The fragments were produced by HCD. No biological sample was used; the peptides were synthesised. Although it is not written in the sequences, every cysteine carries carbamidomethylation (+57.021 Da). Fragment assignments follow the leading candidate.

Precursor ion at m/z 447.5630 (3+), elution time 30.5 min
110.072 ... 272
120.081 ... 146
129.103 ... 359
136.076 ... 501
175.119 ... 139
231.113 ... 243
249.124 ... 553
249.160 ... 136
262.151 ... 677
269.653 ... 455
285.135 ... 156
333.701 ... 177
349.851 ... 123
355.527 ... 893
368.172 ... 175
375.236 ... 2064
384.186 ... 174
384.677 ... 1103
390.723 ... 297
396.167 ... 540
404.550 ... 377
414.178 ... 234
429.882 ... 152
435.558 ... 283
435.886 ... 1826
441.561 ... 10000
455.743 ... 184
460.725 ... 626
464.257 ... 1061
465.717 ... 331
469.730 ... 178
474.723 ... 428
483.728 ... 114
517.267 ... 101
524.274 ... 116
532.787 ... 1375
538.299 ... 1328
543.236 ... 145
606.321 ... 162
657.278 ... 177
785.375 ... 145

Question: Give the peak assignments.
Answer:
ion	m/z
y1	175.119
y2	262.151
y3	375.236
y4	538.299
y4²⁺	269.653
y5²⁺	333.701
y6²⁺	390.723
y7²⁺	464.257
y8²⁺	532.787
y8³⁺	355.527
y9²⁺	606.321
y9³⁺	404.550
b3	414.178
b7²⁺	483.728
y7-NH3²⁺	455.743
y8-NH3²⁺	524.274
b3-H2O	396.167
b4-H2O	543.236
b5-H2O	657.278
b6-H2O	785.375
b7-H2O²⁺	474.723
a2	249.124
prec-H2O³⁺	441.561
int. FH	285.135
imm(H)	110.072
imm(F)	120.081
imm(Y)	136.076

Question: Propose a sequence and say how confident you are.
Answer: EFHFNKYLSR
Chance of being right: 0.99